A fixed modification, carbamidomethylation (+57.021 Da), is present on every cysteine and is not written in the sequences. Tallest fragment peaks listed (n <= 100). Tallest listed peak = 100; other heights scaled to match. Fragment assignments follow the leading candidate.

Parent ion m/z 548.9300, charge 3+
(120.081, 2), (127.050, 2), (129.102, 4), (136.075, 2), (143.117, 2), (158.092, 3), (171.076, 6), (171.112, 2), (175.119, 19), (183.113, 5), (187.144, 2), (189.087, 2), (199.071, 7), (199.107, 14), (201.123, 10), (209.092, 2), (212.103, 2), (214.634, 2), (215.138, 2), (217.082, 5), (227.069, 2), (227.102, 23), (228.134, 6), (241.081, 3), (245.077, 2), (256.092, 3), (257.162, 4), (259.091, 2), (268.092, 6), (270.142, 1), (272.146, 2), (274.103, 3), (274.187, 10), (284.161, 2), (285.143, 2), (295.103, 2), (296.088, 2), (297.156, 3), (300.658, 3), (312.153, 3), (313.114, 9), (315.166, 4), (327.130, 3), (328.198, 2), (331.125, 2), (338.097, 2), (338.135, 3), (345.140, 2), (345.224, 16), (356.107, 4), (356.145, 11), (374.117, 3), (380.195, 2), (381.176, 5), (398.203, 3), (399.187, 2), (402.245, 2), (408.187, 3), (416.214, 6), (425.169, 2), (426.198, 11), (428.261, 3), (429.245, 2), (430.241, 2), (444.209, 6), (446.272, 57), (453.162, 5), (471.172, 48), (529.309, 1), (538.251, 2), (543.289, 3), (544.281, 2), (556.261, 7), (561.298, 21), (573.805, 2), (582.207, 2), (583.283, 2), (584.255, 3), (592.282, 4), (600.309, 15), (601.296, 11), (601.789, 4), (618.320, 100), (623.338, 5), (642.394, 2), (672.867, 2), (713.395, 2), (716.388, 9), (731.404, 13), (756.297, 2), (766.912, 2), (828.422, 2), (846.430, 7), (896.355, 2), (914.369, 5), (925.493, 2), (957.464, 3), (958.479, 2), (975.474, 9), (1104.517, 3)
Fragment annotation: 175.119: y1 +R; 274.187: y2 +V; 345.224: y3 +A; 446.272: y4 +T; 561.298: y5 +D; 618.320: y6 +G; 731.404: y7 +I; 846.430: y8 +D; 975.474: y9 +E; 1104.517: y10 +E; 228.134: b3 +GGL; 315.166: b4 +S; 444.209: b5 +E; 914.369: b9; 158.092: y1-NH3; 257.162: y2-NH3; 328.198: y3-NH3; 428.261: y4-H2O; 429.245: y4-NH3; 214.634: y4-H2O 2+; 543.289: y5-H2O; 272.146: y5-H2O 2+; 600.309: y6-H2O; 300.658: y6-H2O 2+; 713.395: y7-H2O; 828.422: y8-H2O; 957.464: y9-H2O; 592.282: y11-H2O 2+; 297.156: b4-H2O; 426.198: b5-H2O; 896.355: b9-H2O; 416.214: a5; 143.117: int. GL-CO; 171.112: int. GL; 183.113: int. LS-H2O; 189.087: int. SE-CO; 199.071: int. SE-H2O; 199.107: int. EP-CO; 201.123: int. LS; 209.092: int. EP-H2O; 217.082: int. SE; 227.102: int. EP; 241.081: int. EE-H2O; 245.077: int. ED; 256.092: int. GDT-H2O; 259.091: int. EE; 274.103: int. GDT; 338.135: int. EPE-H2O; 345.140: int. GDTA; 356.107: int. EED-H2O; 356.145: int. EPE; 374.117: int. EED; 471.172: int. PEED; 584.255: int. PEEDI
Proposed peptides:
1. GGLSEPEEDIGDTAVR, 0.99
Explained intensity: 79%
Protein match: Nucleoside diphosphate-linked moiety X motif 6 (NUDT6, P53370)
Residues: 175-190
Taxon: Homo sapiens
Measured neutral mass: 1643.768 Da
Order taken from the database: G1-L3

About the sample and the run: Taxon: Homo sapiens. Note that fragmentation was by HCD.